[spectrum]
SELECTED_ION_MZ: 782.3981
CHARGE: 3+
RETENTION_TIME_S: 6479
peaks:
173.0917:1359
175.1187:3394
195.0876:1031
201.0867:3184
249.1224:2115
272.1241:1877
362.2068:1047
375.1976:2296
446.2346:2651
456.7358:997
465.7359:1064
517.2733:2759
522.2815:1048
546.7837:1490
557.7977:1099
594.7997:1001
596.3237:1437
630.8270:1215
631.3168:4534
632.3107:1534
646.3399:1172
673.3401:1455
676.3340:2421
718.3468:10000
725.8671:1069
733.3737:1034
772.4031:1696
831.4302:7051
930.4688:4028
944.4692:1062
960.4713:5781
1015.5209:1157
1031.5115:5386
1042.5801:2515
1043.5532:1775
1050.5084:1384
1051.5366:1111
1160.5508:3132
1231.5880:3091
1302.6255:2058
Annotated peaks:
173.0917: internal AE-CO
175.1187: y1
201.0867: internal AE
272.1241: internal AAE
375.1976: y3
446.2346: y4
456.7358: b9-H2O++
465.7359: b9++
517.2733: y5
522.2815: b10++
557.7977: b11++
631.3168: y6
718.3468: y7
772.4031: b7
831.4302: y8
930.4688: b9
960.4713: y9
1031.5115: y10
1043.5532: b10
1160.5508: y11
1231.5880: y12
1302.6255: y13
Candidate sequences:
- MNKGELVSAIAAEAELSNAAAER (99%)
Modifications: none
Elemental formula: C97H165N29O36S
Calculated mass: 2344.1693 Da
Mass error: +1.4 ppm
Matched intensity: 74%
Source protein: Histone-like bacterial DNA-binding protein (hupB, Q1LE15)
Taxon: Cupriavidus metallidurans

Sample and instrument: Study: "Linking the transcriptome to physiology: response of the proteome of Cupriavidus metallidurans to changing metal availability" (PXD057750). Sample from Cupriavidus metallidurans CH34. Conditions of this sample: medium: Tris-buffered mineral salt medium with sodium gluconate. Cleavage enzyme: trypsin. Setup: Orbitrap Exploris 480, HCD.